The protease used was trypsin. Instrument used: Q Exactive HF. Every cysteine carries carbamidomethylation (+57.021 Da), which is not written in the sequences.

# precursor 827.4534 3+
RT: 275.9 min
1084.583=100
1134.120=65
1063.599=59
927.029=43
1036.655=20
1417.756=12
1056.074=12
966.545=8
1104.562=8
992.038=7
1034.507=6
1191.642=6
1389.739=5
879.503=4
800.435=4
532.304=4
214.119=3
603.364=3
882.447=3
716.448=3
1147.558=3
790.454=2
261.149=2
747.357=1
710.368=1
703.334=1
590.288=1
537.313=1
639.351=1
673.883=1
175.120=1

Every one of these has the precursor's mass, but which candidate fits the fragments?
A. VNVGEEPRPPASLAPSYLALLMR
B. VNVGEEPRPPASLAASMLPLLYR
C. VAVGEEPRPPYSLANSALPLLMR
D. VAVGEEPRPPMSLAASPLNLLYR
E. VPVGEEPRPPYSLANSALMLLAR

Result: A, VNVGEEPRPPASLAPSYLALLMR. Number of matched b and y ions: 12 for A, 10 for B, 1 for C, 1 for D and 3 for E.

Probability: 0.99
Identified fragments: 175.12 y1 +R, 603.36 y5, 716.45 y6 +L, 966.55 y8 +SY, 1063.60 y9 +P, 532.30 y9^2+, 927.03 y17^2+, 1056.07 y19^2+ +EE, 1084.58 y20^2+ +G, 1134.12 y21^2+ +V, 214.12 b2 +VN, 1417.76 b14